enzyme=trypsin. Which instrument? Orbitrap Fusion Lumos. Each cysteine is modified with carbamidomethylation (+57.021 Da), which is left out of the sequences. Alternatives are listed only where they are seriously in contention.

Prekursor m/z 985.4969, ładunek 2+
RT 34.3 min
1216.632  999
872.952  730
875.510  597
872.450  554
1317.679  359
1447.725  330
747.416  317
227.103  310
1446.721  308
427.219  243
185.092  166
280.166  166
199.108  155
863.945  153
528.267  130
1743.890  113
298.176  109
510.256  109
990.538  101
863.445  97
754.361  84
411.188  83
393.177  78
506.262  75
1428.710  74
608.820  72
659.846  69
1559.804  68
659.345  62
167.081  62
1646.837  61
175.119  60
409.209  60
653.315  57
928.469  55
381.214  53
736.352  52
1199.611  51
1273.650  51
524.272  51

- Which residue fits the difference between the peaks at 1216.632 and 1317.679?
  gap=101.047; residue=threonine (T); residue mass=101.048

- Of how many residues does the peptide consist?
  Residues: 17.

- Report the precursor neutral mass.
  1968.979 Da, which is the difference m/z − 1.00728 multiplied by 2.

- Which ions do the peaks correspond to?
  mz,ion
175.12,y(1) +R
747.42,y(6)
875.51,y(7) +K
990.54,y(8) +D
1216.63,y(10) +PE
608.82,y(10)++
1317.68,y(11) +T
659.35,y(11)++
1446.72,y(12) +E
1559.80,y(13) +I
1646.84,y(14) +S
1743.89,y(15) +P
872.45,y(15)++
227.10,b(2) +PE
411.19,b(4) +PS
524.27,b(5) +I
653.32,b(6) +E
754.36,b(7) +T
1199.61,y(10)-NH3
1428.71,y(12)-H2O
863.45,y(15)-H2O++
393.18,b(4)-H2O
506.26,b(5)-H2O
736.35,b(7)-H2O
199.11,a(2)
167.08,internal PS-H2O
185.09,internal PS
280.17,internal PSI-H2O
298.18,internal PSI
427.22,internal EPSI
528.27,internal PSIET
659.85,y(11)++ iso1
863.95,y(15)-H2O++ iso1
872.95,y(15)++ iso1
1447.73,y(12) iso1

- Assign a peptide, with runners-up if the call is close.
  PEPSIETPEDKPNFTLR
How sure: 99%